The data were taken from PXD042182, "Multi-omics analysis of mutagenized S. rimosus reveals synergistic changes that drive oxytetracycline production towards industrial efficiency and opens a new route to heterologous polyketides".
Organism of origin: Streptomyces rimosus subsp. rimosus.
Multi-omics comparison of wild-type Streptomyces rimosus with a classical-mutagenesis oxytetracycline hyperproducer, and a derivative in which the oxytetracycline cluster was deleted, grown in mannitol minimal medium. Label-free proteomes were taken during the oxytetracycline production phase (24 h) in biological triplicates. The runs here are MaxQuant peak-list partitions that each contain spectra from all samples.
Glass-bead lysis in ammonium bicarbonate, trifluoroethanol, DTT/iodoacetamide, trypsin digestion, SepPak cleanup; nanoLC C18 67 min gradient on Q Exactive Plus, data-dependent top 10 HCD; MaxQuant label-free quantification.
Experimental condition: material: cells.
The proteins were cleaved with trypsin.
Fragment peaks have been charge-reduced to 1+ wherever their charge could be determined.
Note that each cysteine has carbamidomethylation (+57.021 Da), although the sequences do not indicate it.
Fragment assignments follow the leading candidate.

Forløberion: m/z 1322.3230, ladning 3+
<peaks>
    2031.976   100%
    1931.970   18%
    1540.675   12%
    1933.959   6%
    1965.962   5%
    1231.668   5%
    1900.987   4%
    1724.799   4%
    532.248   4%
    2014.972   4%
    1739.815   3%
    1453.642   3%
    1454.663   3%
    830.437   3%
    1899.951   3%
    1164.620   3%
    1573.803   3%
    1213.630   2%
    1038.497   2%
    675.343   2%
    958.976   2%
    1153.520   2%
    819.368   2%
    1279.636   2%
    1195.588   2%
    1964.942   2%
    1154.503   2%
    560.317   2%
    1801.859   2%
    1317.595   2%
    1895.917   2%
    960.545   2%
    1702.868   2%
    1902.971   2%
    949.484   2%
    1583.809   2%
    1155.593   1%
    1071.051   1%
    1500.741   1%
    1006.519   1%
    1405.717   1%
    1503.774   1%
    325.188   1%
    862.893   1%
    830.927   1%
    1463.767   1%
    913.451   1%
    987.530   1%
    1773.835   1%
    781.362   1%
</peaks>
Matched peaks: 560.317 -> y4, 675.343 -> y5, 781.362 -> b9-NH3, 862.893 -> y14++, 949.484 -> b21++, 1038.497 -> y8, 1153.520 -> y9, 1155.593 -> b25++, 1164.620 -> b12, 1195.588 -> y21++, 1279.636 -> y23++, 1405.717 -> b15, 1453.642 -> y11, 1454.663 -> y11 iso1, 1540.675 -> y12, 1573.803 -> b17, 1724.799 -> y14
Suggested sequence: GAGAELNGQPLRPGSPAPGAVLEVAISHYDFTDDEQKR picked at isotope +2 [low, 50%]; alternatively GAGAELN[Deamidated]GQPLRPGSPAPGAVLEVAISHYDFTDDEQKR picked at isotope +1 [very low, 35%]
Protein match: inositol-phosphate phosphatase (suhB1, A0ABY3YVV2)
Position in protein: 166-203
Measured neutral mass: 3963.947 Da (M+2 peak)